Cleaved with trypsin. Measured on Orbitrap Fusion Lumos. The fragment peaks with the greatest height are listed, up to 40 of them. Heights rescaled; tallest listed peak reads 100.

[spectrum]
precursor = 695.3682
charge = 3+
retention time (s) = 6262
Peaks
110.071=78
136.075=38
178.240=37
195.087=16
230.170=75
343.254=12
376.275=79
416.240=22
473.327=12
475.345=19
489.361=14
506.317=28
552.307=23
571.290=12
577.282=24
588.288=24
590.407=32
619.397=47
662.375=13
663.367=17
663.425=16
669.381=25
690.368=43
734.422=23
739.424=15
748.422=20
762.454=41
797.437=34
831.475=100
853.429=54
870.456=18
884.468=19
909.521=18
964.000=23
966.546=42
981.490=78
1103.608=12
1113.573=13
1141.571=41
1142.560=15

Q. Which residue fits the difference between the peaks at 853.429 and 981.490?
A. The distance between the peaks is 128.061, which fits the residue mass of glutamine (Q), 128.059.

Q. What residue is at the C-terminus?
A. Residue: lysine (K).

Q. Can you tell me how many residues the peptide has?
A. Residues: 14.

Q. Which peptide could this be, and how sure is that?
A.
1) (tmt)-MESLYQHGFGDTIK(tmt) | 99%

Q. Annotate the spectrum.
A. y1 (376.275), b6 (981.490), imm. H (110.071), cleaved tag (230.170), b5 (853.429), b4 (690.368), y7 (966.546), y5 (762.454), imm. Y (136.075), y3 (590.407), b3 (577.282), b8²⁺ (588.288), y8²⁺ (552.307), y6 (909.521), internal HG (195.087), y2 (489.361), a4 (662.375), y8 (1103.608)

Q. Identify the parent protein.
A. PNPLA domain-containing protein (PNPLA4, A0ABI7VWQ3), residues 268 to 281.

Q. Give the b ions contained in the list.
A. b3, b4, b5, b6 and b8.

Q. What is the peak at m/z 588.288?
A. m/z 588.288 corresponds to b8²⁺, i.e. the first 8 residues (MESLYQHG), charge 2+.